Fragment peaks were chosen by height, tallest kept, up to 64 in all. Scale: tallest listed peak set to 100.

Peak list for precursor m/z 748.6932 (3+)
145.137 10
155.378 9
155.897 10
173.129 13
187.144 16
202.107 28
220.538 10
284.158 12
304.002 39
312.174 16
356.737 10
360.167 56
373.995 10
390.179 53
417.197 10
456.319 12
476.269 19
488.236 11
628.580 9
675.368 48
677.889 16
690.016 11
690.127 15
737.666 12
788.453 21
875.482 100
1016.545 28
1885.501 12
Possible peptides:
1. TSIDAYDNFDNISLAQSLEK	90%
PTMs: none; Chemical formula: C97H150N24O37; Error: -0.7 ppm; Intensity explained: 36%; Cleavages seen: 6 of 19; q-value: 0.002; Organism: Danio rerio; Measured neutral mass: 2243.058 Da; Order taken from the database: T1-D4, Y6-I12, A15-Q16, S17-K20
Fragment assignments:
145.137 10 unassigned
155.378 9 unassigned
155.897 10 unassigned
173.129 13 unassigned
187.144 16 unassigned
202.107 28 unassigned
220.538 10 unassigned
284.158 12 b3-H2O
304.002 39 unassigned
312.174 16 unassigned
356.737 10 unassigned
360.167 56 unassigned
373.995 10 unassigned
390.179 53 unassigned
417.197 10 b4
456.319 12 unassigned
476.269 19 y4
488.236 11 b5
628.580 9 unassigned
675.368 48 y6
677.889 16 unassigned
690.016 11 unassigned
690.127 15 unassigned
737.666 12 unassigned
788.453 21 y7
875.482 100 y8
1016.545 28 unassigned
1885.501 12 unassigned

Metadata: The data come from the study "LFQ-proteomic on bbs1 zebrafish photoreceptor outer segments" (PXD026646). The origin of the sample is Danio rerio. Recorded for this sample: material: photoreceptor outer segments (retina); genotype: wild type sibling; time: adult, 5 months; extract: sucrose gradient enriched outer segments. Digestion protease: trypsin. Instrument = Q Exactive HF; fragmentation = HCD.